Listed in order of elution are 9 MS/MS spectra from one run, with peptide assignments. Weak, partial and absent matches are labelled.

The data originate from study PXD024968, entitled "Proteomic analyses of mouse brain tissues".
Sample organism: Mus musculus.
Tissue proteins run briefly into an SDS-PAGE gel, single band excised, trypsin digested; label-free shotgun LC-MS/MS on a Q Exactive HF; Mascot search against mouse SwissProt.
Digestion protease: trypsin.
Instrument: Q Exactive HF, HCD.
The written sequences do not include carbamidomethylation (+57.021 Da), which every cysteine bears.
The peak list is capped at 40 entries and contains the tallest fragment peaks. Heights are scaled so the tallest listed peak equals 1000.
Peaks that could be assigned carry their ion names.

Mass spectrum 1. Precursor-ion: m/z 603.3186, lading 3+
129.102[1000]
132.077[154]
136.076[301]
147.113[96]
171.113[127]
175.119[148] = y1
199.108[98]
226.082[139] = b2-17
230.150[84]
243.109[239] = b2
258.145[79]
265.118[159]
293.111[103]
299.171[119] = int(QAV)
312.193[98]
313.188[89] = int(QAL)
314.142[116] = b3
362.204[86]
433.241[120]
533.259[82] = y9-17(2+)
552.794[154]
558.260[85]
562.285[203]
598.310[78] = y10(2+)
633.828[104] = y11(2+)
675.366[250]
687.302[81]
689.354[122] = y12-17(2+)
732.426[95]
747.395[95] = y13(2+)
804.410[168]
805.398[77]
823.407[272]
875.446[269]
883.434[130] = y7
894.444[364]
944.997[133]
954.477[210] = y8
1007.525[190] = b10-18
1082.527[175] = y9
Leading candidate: NQAVQALQATNHNLER picked at isotope +1 - good, 90%

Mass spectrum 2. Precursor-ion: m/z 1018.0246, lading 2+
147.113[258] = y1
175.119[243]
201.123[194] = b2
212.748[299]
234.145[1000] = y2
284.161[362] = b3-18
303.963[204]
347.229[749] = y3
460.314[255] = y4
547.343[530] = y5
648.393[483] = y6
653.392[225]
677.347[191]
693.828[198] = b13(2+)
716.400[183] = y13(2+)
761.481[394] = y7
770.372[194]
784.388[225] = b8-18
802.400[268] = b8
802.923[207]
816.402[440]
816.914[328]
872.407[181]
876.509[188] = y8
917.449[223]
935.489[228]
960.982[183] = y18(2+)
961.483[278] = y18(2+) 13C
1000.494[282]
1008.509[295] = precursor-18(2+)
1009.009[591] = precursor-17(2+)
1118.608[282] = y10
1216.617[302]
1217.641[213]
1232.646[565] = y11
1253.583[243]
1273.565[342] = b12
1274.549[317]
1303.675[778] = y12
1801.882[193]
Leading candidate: ISTEGDKANNQDLTSLLSK picked at isotope +1 - firm, 99%

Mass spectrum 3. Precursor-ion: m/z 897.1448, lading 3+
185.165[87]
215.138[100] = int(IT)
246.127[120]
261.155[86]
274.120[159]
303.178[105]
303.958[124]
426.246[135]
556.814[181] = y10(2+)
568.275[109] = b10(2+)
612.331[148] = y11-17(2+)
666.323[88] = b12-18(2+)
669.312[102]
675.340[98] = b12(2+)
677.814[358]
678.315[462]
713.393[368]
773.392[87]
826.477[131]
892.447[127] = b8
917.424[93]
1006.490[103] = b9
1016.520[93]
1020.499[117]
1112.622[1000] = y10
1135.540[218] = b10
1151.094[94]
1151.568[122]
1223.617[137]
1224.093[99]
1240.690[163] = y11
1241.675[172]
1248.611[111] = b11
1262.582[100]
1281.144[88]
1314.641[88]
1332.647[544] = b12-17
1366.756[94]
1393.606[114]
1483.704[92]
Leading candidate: TPLHSNELNEITVQPGGYHVLTLR picked at isotope +1 - good, 90%

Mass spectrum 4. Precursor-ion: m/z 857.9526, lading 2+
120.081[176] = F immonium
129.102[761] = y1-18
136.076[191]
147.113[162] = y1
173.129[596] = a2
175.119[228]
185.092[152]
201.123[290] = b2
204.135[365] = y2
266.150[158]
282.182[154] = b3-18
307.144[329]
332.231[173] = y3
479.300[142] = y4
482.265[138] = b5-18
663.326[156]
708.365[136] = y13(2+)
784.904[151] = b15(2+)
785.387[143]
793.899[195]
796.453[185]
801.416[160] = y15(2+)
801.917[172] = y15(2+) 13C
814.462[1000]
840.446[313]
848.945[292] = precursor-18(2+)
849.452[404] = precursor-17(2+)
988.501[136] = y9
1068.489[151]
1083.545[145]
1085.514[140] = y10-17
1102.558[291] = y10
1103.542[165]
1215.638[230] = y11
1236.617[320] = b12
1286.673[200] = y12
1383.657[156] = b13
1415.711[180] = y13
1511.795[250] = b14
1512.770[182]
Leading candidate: LSVEALNSLTGEFKGK and a sodium ion in place of a proton (+21.982 Da), position not fixed by the fragments - good, 90%

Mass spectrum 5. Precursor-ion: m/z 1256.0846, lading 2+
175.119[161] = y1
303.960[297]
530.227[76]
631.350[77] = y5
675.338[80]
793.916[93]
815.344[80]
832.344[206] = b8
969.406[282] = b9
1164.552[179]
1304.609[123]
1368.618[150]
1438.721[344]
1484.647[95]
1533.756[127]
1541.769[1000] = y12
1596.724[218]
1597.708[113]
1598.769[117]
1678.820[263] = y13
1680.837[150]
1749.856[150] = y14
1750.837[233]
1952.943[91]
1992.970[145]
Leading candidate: CSAEEALAHPFFQEYVVEEVR picked at isotope +1 - good, 90%

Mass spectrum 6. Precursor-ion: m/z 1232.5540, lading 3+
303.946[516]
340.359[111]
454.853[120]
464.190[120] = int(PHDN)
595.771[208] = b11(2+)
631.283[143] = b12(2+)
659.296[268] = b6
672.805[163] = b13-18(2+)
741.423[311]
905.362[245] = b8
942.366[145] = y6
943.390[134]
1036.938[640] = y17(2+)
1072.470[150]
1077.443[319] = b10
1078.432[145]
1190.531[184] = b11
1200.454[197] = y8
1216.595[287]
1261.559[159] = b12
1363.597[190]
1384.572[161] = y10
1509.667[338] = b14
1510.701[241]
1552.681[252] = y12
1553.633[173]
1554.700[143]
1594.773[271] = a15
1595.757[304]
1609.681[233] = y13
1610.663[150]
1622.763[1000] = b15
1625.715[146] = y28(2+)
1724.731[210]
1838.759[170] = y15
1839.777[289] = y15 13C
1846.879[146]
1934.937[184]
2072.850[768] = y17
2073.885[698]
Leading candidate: RGCAVDMDTALATFIPHDNGPAAIEECCNWFR picked at isotope +1 - good, 90%

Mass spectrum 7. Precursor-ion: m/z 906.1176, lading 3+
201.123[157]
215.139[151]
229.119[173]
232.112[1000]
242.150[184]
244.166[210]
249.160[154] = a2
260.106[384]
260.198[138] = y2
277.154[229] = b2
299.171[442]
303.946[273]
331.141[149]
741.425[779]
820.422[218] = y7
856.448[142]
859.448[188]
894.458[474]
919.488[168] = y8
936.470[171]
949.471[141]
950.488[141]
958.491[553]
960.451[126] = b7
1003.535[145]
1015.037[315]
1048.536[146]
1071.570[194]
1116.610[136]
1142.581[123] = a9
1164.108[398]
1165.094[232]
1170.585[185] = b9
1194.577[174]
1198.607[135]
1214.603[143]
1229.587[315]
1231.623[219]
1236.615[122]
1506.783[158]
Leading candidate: YLLQYQEPIPCEQLVTALCDIK + a sodium ion in place of a proton (+21.982 Da) (site open) - tentative, 40%

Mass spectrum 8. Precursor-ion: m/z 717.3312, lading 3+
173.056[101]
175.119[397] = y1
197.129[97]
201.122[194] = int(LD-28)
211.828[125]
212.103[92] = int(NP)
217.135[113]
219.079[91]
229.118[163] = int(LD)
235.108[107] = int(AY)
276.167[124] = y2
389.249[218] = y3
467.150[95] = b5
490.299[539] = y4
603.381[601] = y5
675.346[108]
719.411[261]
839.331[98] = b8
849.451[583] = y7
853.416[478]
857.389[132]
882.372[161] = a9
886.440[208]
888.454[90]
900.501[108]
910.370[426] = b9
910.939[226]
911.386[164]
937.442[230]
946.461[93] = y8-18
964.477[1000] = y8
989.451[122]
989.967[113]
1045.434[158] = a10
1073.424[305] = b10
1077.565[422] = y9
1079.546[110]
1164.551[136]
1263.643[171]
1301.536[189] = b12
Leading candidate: GDGTNPFQAYLDMDLTLTR with a sodium ion in place of a proton (+21.982 Da); the site is not settled - good, 90%

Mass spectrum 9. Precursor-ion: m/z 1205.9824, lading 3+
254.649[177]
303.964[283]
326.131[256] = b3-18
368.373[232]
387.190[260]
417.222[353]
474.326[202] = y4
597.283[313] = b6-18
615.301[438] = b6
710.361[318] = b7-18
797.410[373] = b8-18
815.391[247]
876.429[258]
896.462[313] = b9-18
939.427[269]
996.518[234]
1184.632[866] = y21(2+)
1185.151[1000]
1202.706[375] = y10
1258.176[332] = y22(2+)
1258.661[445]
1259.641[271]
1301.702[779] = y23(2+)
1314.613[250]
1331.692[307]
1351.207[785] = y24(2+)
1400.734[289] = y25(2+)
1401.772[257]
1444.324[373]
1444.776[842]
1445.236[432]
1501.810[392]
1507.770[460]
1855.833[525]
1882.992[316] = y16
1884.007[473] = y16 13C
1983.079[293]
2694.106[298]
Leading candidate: EVDASLLSVVSFPAFAVEDSHLVELTKQEIITK picked at isotope +1 - good, 90%